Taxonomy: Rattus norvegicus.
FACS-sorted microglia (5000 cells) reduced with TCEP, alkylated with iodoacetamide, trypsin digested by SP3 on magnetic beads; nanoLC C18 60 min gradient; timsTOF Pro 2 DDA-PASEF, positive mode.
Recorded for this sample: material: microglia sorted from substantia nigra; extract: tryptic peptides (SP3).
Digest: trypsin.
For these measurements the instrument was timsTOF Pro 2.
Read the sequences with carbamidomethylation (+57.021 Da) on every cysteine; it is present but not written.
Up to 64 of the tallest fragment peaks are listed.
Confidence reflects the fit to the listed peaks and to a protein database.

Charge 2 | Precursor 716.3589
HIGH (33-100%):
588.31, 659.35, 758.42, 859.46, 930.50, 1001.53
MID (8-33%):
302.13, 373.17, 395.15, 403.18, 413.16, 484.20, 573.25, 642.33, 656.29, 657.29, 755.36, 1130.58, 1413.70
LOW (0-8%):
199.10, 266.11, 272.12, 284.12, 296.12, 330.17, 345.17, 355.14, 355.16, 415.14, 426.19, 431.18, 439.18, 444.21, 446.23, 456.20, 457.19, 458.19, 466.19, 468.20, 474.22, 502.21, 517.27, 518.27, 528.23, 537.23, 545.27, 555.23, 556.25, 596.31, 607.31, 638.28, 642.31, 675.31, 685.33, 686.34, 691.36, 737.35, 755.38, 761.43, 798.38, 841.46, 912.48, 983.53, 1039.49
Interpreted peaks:
m/z 446.23: y4
m/z 517.27: y5 +A
m/z 588.31: y6 +A
m/z 659.35: y7 +A
m/z 758.42: y8 +V
m/z 859.46: y9 +T
m/z 930.50: y10 +A
m/z 1001.53: y11 +A
m/z 1130.58: y12 +E
m/z 302.13: b3 +EAT
m/z 431.18: b4 +E
m/z 502.21: b5 +A
m/z 573.25: b6 +A
m/z 642.33: y7-NH3
m/z 841.46: y9-H2O
m/z 912.48: y10-H2O
m/z 983.53: y11-H2O
m/z 607.31: y13-H2O^2
m/z 413.16: b4-H2O
m/z 484.20: b5-H2O
m/z 555.23: b6-H2O
m/z 656.29: b7-H2O
m/z 755.36: b8-H2O
m/z 1039.49: b12-H2O
m/z 403.18: a4
m/z 474.22: a5
m/z 373.17: internal ATEA
Proposed peptides:
1. EATEAATVAAAAEAR, probability 0.99
PTMs: none
Elemental formula: C58H98N18O24
Monoisotopic mass: 1430.7001 Da
Error: +2.2 ppm
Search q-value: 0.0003
Protein's organism: Rattus norvegicus
Residues whose order the peaks leave open: E1-T3, A12-R15